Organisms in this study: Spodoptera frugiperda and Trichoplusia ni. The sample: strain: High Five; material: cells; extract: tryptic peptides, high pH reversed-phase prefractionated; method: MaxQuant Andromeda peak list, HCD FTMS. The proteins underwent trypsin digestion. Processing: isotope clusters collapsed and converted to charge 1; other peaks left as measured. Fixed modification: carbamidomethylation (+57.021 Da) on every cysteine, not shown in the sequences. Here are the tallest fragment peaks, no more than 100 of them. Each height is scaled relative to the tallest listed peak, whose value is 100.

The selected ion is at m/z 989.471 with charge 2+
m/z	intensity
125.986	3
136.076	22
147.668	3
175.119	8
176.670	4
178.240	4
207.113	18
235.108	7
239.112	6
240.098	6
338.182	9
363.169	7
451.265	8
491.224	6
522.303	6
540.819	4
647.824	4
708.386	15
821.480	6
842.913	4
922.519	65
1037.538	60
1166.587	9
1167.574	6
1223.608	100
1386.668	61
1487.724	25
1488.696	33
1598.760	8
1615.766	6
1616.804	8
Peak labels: 175.119 y1, 338.182 y2, 451.265 y3, 522.303 y4, 708.386 y5, 821.480 y6, 922.519 y7, 1037.538 y8, 1166.587 y9, 1223.608 y10, 1386.668 y11, 1487.724 y12, 1615.766 y13, 235.108 b2, 363.169 b3, 491.224 b4, 1598.760 y13-NH3, 207.113 a2, 136.076 Imm-Y
First choice: AYQQTYGEN[Deamidated]TIWALYR
P(correct): 99%
Close rivals: none
Formula: C91H128N22O28
Explained intensity: 84%
Order not shown by the fragments: A1-Y2